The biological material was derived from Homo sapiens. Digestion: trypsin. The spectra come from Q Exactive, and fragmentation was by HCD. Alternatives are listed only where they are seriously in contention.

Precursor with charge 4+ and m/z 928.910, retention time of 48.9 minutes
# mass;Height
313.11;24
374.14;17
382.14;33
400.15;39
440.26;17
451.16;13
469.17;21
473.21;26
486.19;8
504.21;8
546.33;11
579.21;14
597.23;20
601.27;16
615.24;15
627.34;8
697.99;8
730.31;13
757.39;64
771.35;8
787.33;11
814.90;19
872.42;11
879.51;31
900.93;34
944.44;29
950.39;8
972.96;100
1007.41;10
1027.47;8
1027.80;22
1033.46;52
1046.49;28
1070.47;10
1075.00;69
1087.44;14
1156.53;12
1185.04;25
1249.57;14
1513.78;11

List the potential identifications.
(pyro)-QGSGSSQPM(ox)EVQEGYGFGSGDDPYSSAEPHVSGVKR
Match probability: 99%

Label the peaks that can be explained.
{"313.11": "b4", "374.14": "internal PM(ox)E", "382.14": "b5-18", "400.15": "b5", "440.26": "y8^2+", "469.17": "b6-18", "473.21": "internal PM(ox)EV", "546.33": "y5", "597.23": "b7-18", "601.27": "internal PM(ox)EVQ", "615.24": "b7", "627.34": "y12^2+", "697.99": "y20^3+", "730.31": "internal PM(ox)EVQE", "757.39": "y14^2+", "771.35": "y22^3+", "814.90": "y15^2+", "872.42": "y16^2+", "879.51": "y8", "900.93": "y17^2+", "944.44": "y18^2+", "972.96": "y19^2+", "1033.46": "y29^3+", "1046.49": "y20^2+", "1075.00": "y21^2+", "1087.44": "b11", "1156.53": "y22^2+", "1185.04": "y23^2+", "1249.57": "y24^2+", "1513.78": "y14"}

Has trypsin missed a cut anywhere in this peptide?
missed=1; after K35.